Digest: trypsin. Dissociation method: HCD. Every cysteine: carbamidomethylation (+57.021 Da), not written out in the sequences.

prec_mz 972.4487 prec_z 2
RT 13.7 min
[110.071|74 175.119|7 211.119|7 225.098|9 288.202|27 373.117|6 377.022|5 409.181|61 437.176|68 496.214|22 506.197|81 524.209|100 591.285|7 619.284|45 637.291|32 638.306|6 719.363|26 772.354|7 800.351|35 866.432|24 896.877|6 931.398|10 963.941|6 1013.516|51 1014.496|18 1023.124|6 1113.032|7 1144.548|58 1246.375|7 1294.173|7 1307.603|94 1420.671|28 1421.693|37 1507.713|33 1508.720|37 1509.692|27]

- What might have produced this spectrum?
  (pyro)-QSTHSIYMFFNTSELR
Match confidence: high, 99%
Competing matches: none

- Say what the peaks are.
  110.071  Imm-H
175.119  y1
225.098  internal HS
288.202  y2
409.181  a4
437.176  b4
496.214  a5
506.197  b5-H2O
524.209  b5
619.284  b6-H2O
637.291  b6
719.363  y6
772.354  a7
800.351  b7
866.432  y7
931.398  b8
963.941  prec-NH3++
1013.516  y8
1144.548  y9
1307.603  y10
1420.671  y11
1507.713  y12
1508.720  y12 iso1